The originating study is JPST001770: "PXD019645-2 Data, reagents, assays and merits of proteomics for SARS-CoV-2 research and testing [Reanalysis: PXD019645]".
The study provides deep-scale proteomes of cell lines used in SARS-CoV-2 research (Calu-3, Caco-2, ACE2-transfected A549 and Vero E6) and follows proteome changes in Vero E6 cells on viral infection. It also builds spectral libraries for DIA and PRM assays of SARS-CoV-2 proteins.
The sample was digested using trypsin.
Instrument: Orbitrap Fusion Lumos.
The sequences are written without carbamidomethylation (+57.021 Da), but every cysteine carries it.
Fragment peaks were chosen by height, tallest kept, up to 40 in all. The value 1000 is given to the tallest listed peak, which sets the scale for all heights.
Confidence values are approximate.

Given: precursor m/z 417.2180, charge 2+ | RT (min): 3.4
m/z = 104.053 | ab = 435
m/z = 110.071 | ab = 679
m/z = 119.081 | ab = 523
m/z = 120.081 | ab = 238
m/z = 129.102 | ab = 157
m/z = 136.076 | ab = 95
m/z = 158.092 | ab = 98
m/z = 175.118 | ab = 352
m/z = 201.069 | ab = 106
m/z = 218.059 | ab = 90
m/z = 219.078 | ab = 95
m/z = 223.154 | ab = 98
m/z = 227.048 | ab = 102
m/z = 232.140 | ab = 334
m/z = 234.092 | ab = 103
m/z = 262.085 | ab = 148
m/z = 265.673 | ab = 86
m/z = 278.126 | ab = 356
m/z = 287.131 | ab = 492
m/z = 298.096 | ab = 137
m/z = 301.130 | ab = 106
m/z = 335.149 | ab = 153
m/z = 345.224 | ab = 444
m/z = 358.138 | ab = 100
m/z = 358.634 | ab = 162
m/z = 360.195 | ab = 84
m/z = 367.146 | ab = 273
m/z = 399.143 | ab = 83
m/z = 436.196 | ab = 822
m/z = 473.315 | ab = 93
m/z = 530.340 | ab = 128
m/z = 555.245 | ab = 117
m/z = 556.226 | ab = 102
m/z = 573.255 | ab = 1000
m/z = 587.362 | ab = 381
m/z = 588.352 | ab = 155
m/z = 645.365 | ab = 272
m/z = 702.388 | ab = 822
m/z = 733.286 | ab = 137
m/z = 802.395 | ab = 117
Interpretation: MGDGKAVR
Probability correct: 99%
Other possibilities: none found
Calculated mass: 832.4225 Da | Share of listed intensity explained: 27% | Cleavages seen: 6 of 7 | Precursor neutral mass: 832.421 Da
Fragment assignments: {"175.118": "y(1)", "345.224": "y(3)", "473.315": "y(4)", "530.340": "y(5)", "265.673": "y(5)++", "645.365": "y(6)", "702.388": "y(7)", "158.092": "y(1)-NH3", "104.053": "M immonium"}